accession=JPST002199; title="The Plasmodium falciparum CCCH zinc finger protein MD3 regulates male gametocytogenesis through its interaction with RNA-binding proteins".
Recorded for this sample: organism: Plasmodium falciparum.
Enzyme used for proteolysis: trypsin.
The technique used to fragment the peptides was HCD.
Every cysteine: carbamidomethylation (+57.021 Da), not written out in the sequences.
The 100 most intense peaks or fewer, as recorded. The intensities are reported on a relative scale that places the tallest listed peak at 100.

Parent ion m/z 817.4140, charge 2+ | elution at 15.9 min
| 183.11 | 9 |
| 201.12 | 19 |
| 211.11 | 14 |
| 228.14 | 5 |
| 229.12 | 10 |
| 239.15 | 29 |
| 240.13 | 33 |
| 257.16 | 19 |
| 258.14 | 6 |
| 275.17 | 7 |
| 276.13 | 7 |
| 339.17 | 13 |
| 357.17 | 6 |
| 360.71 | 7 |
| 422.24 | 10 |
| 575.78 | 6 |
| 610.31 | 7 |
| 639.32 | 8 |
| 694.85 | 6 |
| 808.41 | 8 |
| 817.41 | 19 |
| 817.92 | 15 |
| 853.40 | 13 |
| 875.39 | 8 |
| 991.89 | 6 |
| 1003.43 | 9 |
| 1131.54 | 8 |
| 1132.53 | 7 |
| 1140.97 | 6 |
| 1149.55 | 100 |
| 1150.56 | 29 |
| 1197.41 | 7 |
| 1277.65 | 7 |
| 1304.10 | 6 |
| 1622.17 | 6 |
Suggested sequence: EVQKPAQGGESTFQK (very strong)
Chemical formula: C70H112N20O25; Theoretical neutral mass: 1632.8107 Da; Share of listed intensity explained: 71%; Cleavages seen: 7 of 14; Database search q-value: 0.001; Observed mass: 1632.813 Da; Peptide ends: one end was not made by the enzyme; Order not shown by the fragments: E1-V2, P5-Q7, G8-E10, S11-T12, Q14-K15
Identified fragments: 201.12 is a2; 211.11 is b2-H2O; 229.12 is b2; 257.16 is y2-H2O; 258.14 is y2-NH3; 275.17 is y2; 276.13 is internal FQ; 339.17 is b3-H2O; 357.17 is b3; 422.24 is y3; 610.31 is y5; 639.32 is y12++; 694.85 is y13-NH3++; 808.41 is parent-H2O++; 817.41 is parent++; 817.92 is parent++ isotope; 853.40 is y8; 1131.54 is y11-H2O; 1132.53 is y11-NH3; 1149.55 is y11; 1150.56 is y11 isotope; 1277.65 is y12